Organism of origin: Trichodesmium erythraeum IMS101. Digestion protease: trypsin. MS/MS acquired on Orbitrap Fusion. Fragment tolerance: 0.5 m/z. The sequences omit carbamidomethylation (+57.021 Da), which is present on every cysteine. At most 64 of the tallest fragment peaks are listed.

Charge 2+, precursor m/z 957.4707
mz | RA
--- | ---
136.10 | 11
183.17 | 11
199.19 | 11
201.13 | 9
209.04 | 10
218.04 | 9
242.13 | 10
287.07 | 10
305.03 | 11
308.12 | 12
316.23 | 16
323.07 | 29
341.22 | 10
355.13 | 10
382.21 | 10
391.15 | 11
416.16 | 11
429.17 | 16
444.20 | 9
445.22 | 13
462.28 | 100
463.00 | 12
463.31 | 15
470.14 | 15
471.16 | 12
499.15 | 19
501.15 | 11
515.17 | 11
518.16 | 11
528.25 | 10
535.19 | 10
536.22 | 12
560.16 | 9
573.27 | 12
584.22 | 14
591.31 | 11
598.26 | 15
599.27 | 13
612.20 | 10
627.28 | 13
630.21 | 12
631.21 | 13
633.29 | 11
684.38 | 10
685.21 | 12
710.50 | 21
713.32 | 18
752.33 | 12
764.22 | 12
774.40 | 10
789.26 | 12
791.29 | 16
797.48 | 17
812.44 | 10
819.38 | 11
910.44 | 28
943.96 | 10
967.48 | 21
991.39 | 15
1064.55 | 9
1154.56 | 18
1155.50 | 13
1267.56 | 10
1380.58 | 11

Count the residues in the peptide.
It contains 17 residues.

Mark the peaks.
  218.04 y2
  462.28 y4
  591.31 y5
  791.29 y7
  1154.56 y10
  1267.56 y11
  1380.58 y12
  305.03 b3
  201.13 y2-NH3
  444.20 y4-H2O
  573.27 y5-H2O
  774.40 y7-NH3
  287.07 b3-H2O
  416.16 b4-NH3
  630.21 b6-NH3
  991.39 b9-NH3
  1155.50 y10 M+1

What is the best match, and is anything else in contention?
SCGQTLLTFDSLEPFAK (prob. 0.99)

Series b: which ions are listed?
b3.

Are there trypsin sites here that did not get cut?
None were missed.

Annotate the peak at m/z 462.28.
The ion y4 accounts for m/z 462.28: the last 4 residues (PFAK), charge 1+.